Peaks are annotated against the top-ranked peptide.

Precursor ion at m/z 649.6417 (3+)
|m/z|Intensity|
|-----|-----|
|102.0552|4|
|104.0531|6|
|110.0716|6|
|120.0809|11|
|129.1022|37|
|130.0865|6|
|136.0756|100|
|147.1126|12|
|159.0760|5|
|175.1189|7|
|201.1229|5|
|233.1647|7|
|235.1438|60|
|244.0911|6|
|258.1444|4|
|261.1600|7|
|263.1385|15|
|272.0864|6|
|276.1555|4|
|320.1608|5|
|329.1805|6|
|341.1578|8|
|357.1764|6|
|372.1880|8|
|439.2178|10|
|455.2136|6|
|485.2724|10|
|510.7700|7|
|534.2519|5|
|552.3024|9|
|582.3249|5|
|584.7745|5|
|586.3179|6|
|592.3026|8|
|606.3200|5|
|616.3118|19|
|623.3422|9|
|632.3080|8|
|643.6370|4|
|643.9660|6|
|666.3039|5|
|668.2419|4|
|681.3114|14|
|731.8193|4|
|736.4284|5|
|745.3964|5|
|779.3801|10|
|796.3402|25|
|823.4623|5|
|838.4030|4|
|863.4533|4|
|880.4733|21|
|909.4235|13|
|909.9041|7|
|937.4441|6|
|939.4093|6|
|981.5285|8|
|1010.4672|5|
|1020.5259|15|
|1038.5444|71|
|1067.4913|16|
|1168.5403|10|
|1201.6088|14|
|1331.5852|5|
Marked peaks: y1 +K = 147.11, y4 +C[+57.0215]W[+31.9898]R = 681.31, y4++ = 341.16, y5 +D = 796.34, y6 +L = 909.42, y6++ = 455.21, y7 +T = 1010.47, y8 +G = 1067.49, y8++ = 534.25, y9 +T = 1168.54, y9++ = 584.77, y10++ +Y = 666.30, y11++ +M = 731.82, y15++ = 909.90, b4 = 372.19, b5 +I = 485.27, b6 +M = 616.31, b7 +Y = 779.38, b9 +TG = 937.44, y1-H2O = 129.10, y1-NH3 = 130.09, b3-H2O++ = 120.08, prec-H2O+++ = 643.64, prec-NH3+++ = 643.97, int. TG = 159.08, int. GAD = 244.09, int. GADI = 357.18, imm. M = 104.05, imm. Y = 136.08
Matches:
1. KGADIMYTGTLDC[+57.0215]W[+31.9898]RK (confidence 90%)
Error: +0.3 ppm; Matched intensity: 50%; Bonds covered: 11 of 15; Observed mass: 1945.903 Da

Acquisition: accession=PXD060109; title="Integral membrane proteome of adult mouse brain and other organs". The analysed material came from Mus musculus. Conditions of this sample: genotype: wild type; material: heart; extract: integral membrane fraction (carbonate-extracted); time: adult. Proteins were proteolysed with trypsin.